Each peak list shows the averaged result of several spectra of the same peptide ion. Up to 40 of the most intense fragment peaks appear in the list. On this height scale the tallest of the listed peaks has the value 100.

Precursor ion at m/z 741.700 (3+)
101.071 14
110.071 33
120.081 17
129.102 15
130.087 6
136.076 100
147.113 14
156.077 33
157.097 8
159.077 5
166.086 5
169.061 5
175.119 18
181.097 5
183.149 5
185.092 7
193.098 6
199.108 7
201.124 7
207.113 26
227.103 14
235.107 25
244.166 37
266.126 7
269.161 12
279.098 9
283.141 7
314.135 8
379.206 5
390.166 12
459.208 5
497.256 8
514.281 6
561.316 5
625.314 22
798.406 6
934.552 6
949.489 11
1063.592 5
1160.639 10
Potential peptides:
  VM(+15.99)IHQPLGGYQGQATDIEIH [0.90]
Elemental formula: C97H151N27O31S | Explained intensity: 47% | Species: Escherichia coli | Order not fixed by the main ion series: V1-H4, P6-G9, Y10-Q13, A14-E18
Fragment ions:
* 101.07 = immonium Q
* 110.07 = immonium H
* 136.08 = immonium Y
* 156.08 = y1
* 266.13 = int HQ
* 269.16 = y2
* 379.21 = int IHQ
* 459.21 = int TDIE
* 497.26 = b4
* 561.32 = b5-CH4SO
* 625.31 = b5
* 798.41 = y7
* 949.49 = b9

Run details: Biological source: Escherichia coli. Fragmentation used: HCD.